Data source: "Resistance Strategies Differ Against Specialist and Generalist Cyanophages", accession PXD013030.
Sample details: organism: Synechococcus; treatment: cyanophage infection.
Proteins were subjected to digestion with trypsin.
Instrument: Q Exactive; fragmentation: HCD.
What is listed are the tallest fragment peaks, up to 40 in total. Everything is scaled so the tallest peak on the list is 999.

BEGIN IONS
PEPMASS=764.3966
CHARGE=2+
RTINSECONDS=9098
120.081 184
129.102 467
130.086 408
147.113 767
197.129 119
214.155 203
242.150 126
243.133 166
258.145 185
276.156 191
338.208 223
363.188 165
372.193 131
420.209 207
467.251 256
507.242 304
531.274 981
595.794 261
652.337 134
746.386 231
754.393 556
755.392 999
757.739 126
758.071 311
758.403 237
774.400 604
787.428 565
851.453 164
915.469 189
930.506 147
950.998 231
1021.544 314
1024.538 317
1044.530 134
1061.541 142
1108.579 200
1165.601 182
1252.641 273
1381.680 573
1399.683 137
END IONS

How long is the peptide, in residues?
Number of residues: 14.

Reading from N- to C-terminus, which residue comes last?
The residue is lysine (K).

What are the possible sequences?
1. [Gln->pyro-Glu]-QLLEMRPGLSGSEK | 0.99

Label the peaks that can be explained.
129.102: y1-H2O; 130.086: y1-NH3; 147.113: y1; 197.129: a2; 243.133: int(LE); 258.145: y2-H2O; 276.156: y2; 338.208: b3; 363.188: y3; 420.209: y4; 467.251: b4; 507.242: y5; 531.274: y10++; 595.794: y11++; 652.337: y12++; 754.393: b6; 755.392: precursor-H2O++; 774.400: y8; 851.453: b7; 930.506: y9; 1021.544: b9; 1061.541: y10; 1108.579: b10; 1165.601: b11; 1252.641: b12; 1381.680: b13

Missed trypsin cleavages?
There are none.

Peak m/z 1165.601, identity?
For m/z 1165.601, the assignment is b11: the first 11 residues (QLLEMRPGLSG), charge 1+.

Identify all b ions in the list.
b3, b4, b6, b7, b9, b10, b11, b12 and b13.

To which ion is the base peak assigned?
Ion precursor-H2O++ is the peak at m/z 755.392: the whole peptide after loss of water.